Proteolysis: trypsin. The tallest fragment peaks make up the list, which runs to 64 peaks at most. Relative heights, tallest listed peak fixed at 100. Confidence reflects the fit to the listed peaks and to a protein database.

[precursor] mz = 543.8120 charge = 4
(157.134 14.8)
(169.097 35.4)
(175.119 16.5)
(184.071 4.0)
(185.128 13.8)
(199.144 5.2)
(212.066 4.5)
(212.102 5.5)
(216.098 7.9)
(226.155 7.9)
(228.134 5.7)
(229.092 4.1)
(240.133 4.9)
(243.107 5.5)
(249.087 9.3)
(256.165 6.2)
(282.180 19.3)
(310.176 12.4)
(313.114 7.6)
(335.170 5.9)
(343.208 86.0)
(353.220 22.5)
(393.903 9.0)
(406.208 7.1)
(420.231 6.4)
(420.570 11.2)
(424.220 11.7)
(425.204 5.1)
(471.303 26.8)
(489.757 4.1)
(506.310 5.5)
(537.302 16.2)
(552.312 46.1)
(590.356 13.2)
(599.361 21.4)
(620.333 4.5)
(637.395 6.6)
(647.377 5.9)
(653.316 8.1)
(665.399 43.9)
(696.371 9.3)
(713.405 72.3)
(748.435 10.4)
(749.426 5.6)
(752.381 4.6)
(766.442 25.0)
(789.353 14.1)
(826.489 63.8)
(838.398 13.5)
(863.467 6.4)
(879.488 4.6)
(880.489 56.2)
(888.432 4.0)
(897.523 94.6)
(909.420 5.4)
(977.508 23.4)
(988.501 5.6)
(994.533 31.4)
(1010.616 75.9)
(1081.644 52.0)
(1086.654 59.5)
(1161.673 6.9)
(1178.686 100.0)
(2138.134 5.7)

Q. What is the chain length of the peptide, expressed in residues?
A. The peptide has 21 residues.

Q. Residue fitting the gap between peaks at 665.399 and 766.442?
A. The gap equals 101.043 and corresponds to threonine (T), which has a residue mass of 101.048.

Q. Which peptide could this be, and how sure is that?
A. KPGPTAITNNPALAINQKPAR - very high, 99%

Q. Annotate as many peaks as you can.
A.
* 175.119 = y1 +R
* 343.208 = y3 +PA
* 471.303 = y4 +K
* 599.361 = y5 +Q
* 713.405 = y6 +N
* 826.489 = y7 +I
* 897.523 = y8 +A
* 1010.616 = y9 +L
* 1081.644 = y10 +A
* 1178.686 = y11 +P
* 226.155 = b2 +KP
* 552.312 = b6
* 665.399 = b7 +I
* 766.442 = b8 +T
* 880.489 = b9 +N
* 994.533 = b10 +N
* 696.371 = y6-NH3
* 1161.673 = y11-NH3
* 748.435 = b8-H2O
* 749.426 = b8-NH3
* 863.467 = b9-NH3
* 977.508 = b10-NH3
* 157.134 = internal AI-CO
* 169.097 = internal PA
* 185.128 = internal AI
* 212.102 = internal NP
* 216.098 = internal TN
* 228.134 = internal IN
* 229.092 = internal NN
* 243.107 = internal NQ
* 256.165 = internal ALA
* 282.180 = internal PAL
* 353.220 = internal PALA
* 424.220 = internal PGPTA
* 537.302 = internal PGPTAI

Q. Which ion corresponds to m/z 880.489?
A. m/z 880.489 represents b9, namely the first 9 residues (KPGPTAITN), charge 1+.

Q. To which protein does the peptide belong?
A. Cell division control protein 73 C-terminal domain-containing protein (SMACR_00900, A0A8S8ZNL9), residues 212 to 232.

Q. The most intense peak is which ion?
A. m/z 1178.686: y11, the last 11 residues (PALAINQKPAR), charge 1+.